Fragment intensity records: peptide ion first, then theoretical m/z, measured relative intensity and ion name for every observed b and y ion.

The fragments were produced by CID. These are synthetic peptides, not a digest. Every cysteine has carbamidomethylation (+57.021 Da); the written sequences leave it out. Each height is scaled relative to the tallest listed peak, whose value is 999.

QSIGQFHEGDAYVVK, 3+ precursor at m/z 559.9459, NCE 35
<peaks>
173.13 = 3 = y3++
216.10 = 16 = b2
246.18 = 24 = y2
290.18 = 1 = y5++
329.18 = 18 = b3
345.25 = 23 = y3
347.69 = 2 = y6++
386.20 = 41 = b4
399.70 = 9 = b7++
440.72 = 9 = y8++
464.22 = 5 = b8++
492.73 = 98 = b9++
508.31 = 33 = y4
509.25 = 143 = y9++
514.26 = 25 = b5
579.35 = 74 = y5
582.79 = 999 = y10++
585.76 = 9 = b11++
646.82 = 171 = y11++
667.29 = 151 = b12++
675.33 = 978 = y12++
694.38 = 27 = y6
716.83 = 18 = b13++
731.87 = 274 = y13++
751.40 = 119 = y7
766.36 = 14 = b14++
775.39 = 53 = y14++
798.39 = 4 = b7
880.44 = 92 = y8
984.45 = 2 = b9
1017.50 = 5 = y9
1164.57 = 2 = y10
</peaks>

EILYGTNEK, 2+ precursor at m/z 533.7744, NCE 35
<peaks>
243.13 = 75 = b2
246.13 = 3 = y4++
274.64 = 2 = y5++
276.16 = 12 = y2
356.17 = 89 = y6++
356.22 = 89 = b3
390.20 = 55 = y3
412.71 = 245 = y7++
469.25 = 8 = y8++
491.25 = 73 = y4
519.28 = 46 = b4
548.27 = 999 = y5
576.30 = 5 = b5
677.35 = 6 = b6
711.33 = 553 = y6
791.39 = 1 = b7
824.41 = 267 = y7
920.44 = 11 = b8
937.50 = 2 = y8
</peaks>

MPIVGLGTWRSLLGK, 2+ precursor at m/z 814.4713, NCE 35
<peaks>
229.10 = 2 = b2
317.22 = 114 = y3
342.18 = 363 = b3
430.26 = 20 = y7++
430.30 = 20 = y4
441.25 = 141 = b4
498.27 = 106 = b5
509.30 = 47 = y9++
517.33 = 94 = y5
556.31 = 51 = b10++
594.35 = 132 = y11++
599.82 = 76 = b11++
611.36 = 171 = b6
643.88 = 372 = y12++
656.37 = 138 = b12++
668.38 = 130 = b7
673.44 = 150 = y6
700.42 = 280 = y13++
712.91 = 100 = b13++
741.42 = 238 = b14++
748.95 = 639 = y14++
769.43 = 163 = b8
859.51 = 233 = y7
955.51 = 92 = b9
960.56 = 236 = y8
1017.58 = 993 = y9
1111.61 = 140 = b10
1130.67 = 261 = y10
1187.69 = 999 = y11
1198.64 = 64 = b11
1286.76 = 362 = y12
1311.72 = 312 = b12
1399.84 = 91 = y13
1424.81 = 342 = b13
1481.83 = 143 = b14
1496.89 = 21 = y14
</peaks>

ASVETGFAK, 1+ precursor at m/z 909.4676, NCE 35
<peaks>
258.14 = 1 = b3
365.22 = 197 = y3
387.19 = 50 = b4
422.24 = 353 = y4
488.24 = 160 = b5
523.29 = 999 = y5
545.26 = 157 = b6
652.33 = 351 = y6
692.33 = 177 = b7
751.40 = 210 = y7
763.36 = 160 = b8
838.43 = 61 = y8
</peaks>

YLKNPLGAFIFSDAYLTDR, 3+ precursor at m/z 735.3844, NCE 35
<peaks>
260.15 = 4 = b4++
277.15 = 29 = b2
290.15 = 114 = y2
334.17 = 1 = y5++
365.22 = 13 = b6++
369.69 = 4 = y6++
391.19 = 401 = y3
405.25 = 41 = b3
427.21 = 14 = y7++
429.25 = 49 = b8++
502.78 = 418 = b9++
504.28 = 619 = y4
519.29 = 81 = b4
544.26 = 209 = y9++
559.32 = 600 = b10++
600.80 = 197 = y10++
616.35 = 56 = b5
632.86 = 473 = b11++
667.34 = 836 = y5
674.33 = 220 = y11++
676.37 = 276 = b12++
729.43 = 59 = b6
738.36 = 14 = y13++
738.38 = 14 = y6
769.41 = 294 = b14++
786.45 = 84 = b7
843.43 = 130 = y15++
850.94 = 477 = b15++
853.41 = 583 = y7
857.49 = 300 = b8
900.45 = 51 = y16++
940.44 = 969 = y8
958.00 = 180 = b17++
964.50 = 175 = y17++
1004.56 = 331 = b9
1015.52 = 111 = b18++
1087.51 = 999 = y9
1117.64 = 223 = b10
1200.59 = 187 = y10
1264.71 = 21 = b11
1347.66 = 43 = y11
1351.74 = 8 = b12
1475.72 = 13 = y13
1537.80 = 2 = b14
1685.85 = 13 = y15
</peaks>

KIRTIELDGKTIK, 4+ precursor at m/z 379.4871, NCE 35
<peaks>
147.11 = 71 = y1
167.12 = 1 = b4+++
181.13 = 8 = y3++
182.79 = 8 = y5+++
221.13 = 3 = y6+++
242.19 = 16 = b2
245.17 = 11 = y4++
247.83 = 2 = b6+++
250.17 = 13 = b4++
260.20 = 19 = y2
273.68 = 999 = y5++
285.52 = 4 = b7+++
306.71 = 20 = b5++
331.20 = 75 = y6++
339.54 = 4 = y9+++
361.24 = 153 = y3
371.23 = 923 = b6++
373.22 = 24 = y10+++
385.57 = 7 = b10+++
387.74 = 51 = y7++
398.29 = 16 = b3
419.25 = 90 = b11+++
425.25 = 54 = y11+++
427.78 = 56 = b7++
452.26 = 33 = y8++
462.95 = 470 = y12+++
485.29 = 319 = b8++
489.34 = 6 = y4
499.34 = 10 = b4
508.80 = 5 = y9++
513.80 = 22 = b9++
546.36 = 48 = y5
559.33 = 5 = y10++
577.85 = 26 = b10++
612.42 = 34 = b5
628.37 = 14 = b11++
637.38 = 2 = y11++
661.39 = 30 = y6
741.46 = 3 = b6
774.47 = 6 = y7
854.55 = 3 = b7
903.51 = 1 = y8
969.57 = 1 = b8
1026.59 = 1 = b9
</peaks>

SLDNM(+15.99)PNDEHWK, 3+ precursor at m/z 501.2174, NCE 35
<peaks>
147.11 = 2 = y1
167.10 = 1 = y2++
201.12 = 102 = b2
235.63 = 1 = y3++
300.15 = 4 = y4++
316.15 = 15 = b3
333.19 = 13 = y2
357.66 = 3 = y5++
414.69 = 2 = y6++
430.19 = 6 = b4
463.21 = 62 = y7++
470.25 = 9 = y3
536.73 = 18 = y8++
577.23 = 14 = b5
585.23 = 15 = b10++
593.75 = 129 = y9++
599.29 = 11 = y4
651.26 = 999 = y10++
674.28 = 1 = b6
678.27 = 4 = b11++
707.81 = 30 = y11++
714.32 = 6 = y5
788.32 = 2 = b7
828.36 = 2 = y6
903.35 = 2 = b8
925.42 = 31 = y7
1032.39 = 1 = b9
1072.45 = 1 = y8
1169.45 = 1 = b10
</peaks>

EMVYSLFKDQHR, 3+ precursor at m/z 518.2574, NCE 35
<peaks>
156.59 = 12 = y2++
175.12 = 40 = y1
220.62 = 156 = y3++
261.09 = 73 = b2
278.14 = 11 = y4++
312.18 = 41 = y2
342.18 = 261 = y5++
360.16 = 35 = b3
415.72 = 303 = y6++
440.24 = 69 = y3
472.26 = 353 = y7++
515.78 = 556 = y8++
555.26 = 88 = y4
557.27 = 6 = b9++
597.31 = 941 = y9++
610.25 = 10 = b5
646.84 = 999 = y10++
683.36 = 34 = y5
689.83 = 41 = b11++
712.36 = 87 = y11++
830.43 = 9 = y6
870.41 = 10 = b7
1113.53 = 10 = b9
</peaks>

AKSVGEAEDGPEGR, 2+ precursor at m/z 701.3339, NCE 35
<peaks>
200.14 = 26 = b2
232.14 = 72 = y2
287.17 = 32 = b3
322.17 = 2 = b7++
361.18 = 4 = y3
380.17 = 3 = y7++
386.24 = 59 = b4
443.26 = 19 = b5
444.21 = 10 = b9++
458.24 = 59 = y4
480.21 = 5 = y9++
508.72 = 14 = y10++
515.26 = 999 = y5
521.25 = 1 = b11++
558.25 = 8 = y11++
572.30 = 88 = b6
601.77 = 22 = y12++
614.28 = 3 = b13++
630.28 = 160 = y6
643.34 = 69 = b7
665.82 = 92 = y13++
759.33 = 165 = y7
772.38 = 77 = b8
830.36 = 325 = y8
887.41 = 606 = b9
944.43 = 35 = b10
959.41 = 118 = y9
1016.43 = 558 = y10
1041.48 = 5 = b11
1115.50 = 209 = y11
1170.53 = 94 = b12
1202.53 = 541 = y12
1227.55 = 10 = b13
1330.62 = 1 = y13
</peaks>